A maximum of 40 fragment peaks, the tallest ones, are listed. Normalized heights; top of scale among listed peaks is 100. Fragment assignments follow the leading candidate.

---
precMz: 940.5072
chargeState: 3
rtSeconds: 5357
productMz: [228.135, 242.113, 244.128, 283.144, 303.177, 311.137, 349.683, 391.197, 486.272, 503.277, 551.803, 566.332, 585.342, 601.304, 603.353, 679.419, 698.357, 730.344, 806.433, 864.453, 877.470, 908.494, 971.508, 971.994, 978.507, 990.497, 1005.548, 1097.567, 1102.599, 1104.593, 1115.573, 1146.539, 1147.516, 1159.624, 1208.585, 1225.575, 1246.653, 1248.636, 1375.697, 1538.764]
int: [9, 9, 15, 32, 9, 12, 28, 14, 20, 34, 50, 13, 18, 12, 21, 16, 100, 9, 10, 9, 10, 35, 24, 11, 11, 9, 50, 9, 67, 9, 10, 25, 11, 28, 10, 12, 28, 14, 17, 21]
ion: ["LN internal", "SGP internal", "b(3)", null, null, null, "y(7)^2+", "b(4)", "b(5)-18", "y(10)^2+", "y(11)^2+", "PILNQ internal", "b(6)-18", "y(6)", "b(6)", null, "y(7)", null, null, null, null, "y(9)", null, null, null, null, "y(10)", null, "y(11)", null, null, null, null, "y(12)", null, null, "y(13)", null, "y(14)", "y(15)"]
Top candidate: TAAFLVPILNQIYESGPPPLPPNASGR 0.90
Modifications: none
Elemental formula: C130H203N33O37
Theoretical neutral mass: 2818.5018 Da
Residues the ladder does not order: T1-A3, L5-V6, P7-I12, P19-L20, P22-R27

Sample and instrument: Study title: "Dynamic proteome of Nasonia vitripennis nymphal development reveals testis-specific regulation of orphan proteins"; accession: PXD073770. The sample under study is from Nasonia vitripennis. The proteins underwent trypsin digestion. The spectra were recorded on Q Exactive HF.